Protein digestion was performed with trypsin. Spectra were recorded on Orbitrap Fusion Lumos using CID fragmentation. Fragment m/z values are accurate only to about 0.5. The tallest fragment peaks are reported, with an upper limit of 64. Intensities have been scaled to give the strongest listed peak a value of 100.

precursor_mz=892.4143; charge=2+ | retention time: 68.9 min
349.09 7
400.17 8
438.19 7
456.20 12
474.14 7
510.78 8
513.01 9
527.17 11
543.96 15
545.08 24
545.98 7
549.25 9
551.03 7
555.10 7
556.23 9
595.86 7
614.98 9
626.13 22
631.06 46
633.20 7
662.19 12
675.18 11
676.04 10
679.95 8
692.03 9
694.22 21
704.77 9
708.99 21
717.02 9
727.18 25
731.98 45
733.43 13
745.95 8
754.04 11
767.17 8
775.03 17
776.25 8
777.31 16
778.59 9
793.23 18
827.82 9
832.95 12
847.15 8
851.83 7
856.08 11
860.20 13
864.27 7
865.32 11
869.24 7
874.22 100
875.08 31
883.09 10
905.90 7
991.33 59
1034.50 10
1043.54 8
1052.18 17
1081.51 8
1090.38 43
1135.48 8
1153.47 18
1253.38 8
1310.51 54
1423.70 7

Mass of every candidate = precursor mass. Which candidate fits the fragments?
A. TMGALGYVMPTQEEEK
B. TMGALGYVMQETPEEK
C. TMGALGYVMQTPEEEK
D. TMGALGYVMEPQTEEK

C
b and y ions with a match: 12 for A, 13 for B, 15 for C and 11 for D.

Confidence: 99%
Fragment annotation: y8 (991.33), y11 (1310.51), y5 (631.06), y6 (731.98), y9 (1090.38), b7 (694.22), b8 (793.23), b11 (1153.47), b10 (1052.18), y7 (860.20), b5-H2O (456.20), p-H2O²⁺ (883.09), b6-H2O (513.01), y10 (1253.38), b11-H2O (1135.48), y14-H2O²⁺ (767.17), y12 (1423.70), b5 (474.14)